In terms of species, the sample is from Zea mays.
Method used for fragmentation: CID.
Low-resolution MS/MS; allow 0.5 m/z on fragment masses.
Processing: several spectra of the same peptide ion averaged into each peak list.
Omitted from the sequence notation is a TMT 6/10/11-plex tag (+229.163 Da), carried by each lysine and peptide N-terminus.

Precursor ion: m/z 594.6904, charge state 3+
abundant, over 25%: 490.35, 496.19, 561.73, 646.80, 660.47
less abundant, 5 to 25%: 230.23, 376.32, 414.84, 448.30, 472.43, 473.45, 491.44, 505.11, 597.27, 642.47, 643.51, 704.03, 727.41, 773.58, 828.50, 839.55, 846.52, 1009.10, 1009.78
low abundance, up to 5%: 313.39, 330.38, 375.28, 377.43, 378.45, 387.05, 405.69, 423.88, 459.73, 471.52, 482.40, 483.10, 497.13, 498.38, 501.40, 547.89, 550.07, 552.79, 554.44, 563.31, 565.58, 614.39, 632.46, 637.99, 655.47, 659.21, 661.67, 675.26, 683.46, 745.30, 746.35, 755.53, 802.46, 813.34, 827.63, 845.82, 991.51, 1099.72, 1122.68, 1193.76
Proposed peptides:
#1 AFPSLTYIAVNK	confident
Elemental formula: C79[13C]8H138N16[15N]2O21
Monoisotopic mass: 1781.0493 Da
Explained intensity: 85%
Protein: Methylenetetrahydrofolate reductase (NADH) 1 (Q9SE94)
Residues: 488-499
Order not shown by the fragments: A1-F2, P3-S4, L5-T6
Fragment annotation: 376.32 is y1, 490.35 is y2, 660.47 is y4, 773.58 is y5, 448.30 is b2, 632.46 is b4, 846.52 is b6, 423.88 is b6++, 1009.78 is b7, 505.11 is b7++, 1122.68 is b8, 561.73 is b8++, 597.27 is b9++, 646.80 is b10++, 704.03 is b11++, 472.43 is y2-H2O, 473.45 is y2-NH3, 642.47 is y4-H2O, 614.39 is b4-H2O, 727.41 is b5-H2O, 828.50 is b6-H2O, 414.84 is b6-H2O++, 496.19 is b7-H2O++, 377.43 is y1 M+1, 491.44 is y2 M+1